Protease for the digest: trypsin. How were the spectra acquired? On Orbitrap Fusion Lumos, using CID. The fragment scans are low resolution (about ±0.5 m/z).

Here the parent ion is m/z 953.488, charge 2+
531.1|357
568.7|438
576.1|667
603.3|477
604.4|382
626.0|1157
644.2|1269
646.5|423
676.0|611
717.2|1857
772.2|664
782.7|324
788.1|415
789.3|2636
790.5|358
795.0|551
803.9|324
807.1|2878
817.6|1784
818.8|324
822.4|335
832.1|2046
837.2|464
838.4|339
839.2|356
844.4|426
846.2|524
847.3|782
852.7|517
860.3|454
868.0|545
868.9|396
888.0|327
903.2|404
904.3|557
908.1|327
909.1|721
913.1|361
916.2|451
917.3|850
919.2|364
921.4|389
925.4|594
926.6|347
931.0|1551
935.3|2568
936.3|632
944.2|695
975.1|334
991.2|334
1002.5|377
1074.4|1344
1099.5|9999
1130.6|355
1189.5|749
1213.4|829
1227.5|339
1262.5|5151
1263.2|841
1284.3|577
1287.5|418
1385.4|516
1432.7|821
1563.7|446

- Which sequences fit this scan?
  1) LTQMGIYPAVDPLASSSR: 0.99

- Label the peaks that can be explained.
  1099.5 -> y11; 1262.5 -> y12; 807.1 -> b7; 789.3 -> b7-H2O; 832.1 -> y8; 717.2 -> y7; 1074.4 -> b10; 644.2 -> b6; 626.0 -> b6-H2O; 1432.7 -> y14; 1189.5 -> b11; 904.3 -> b8; 1563.7 -> y15; 1002.5 -> y10; 790.5 -> b7-H2O M+1; 531.1 -> b5

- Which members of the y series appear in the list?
  y7, y8, y10, y11, y12, y14 and y15.

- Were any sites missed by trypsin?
  None.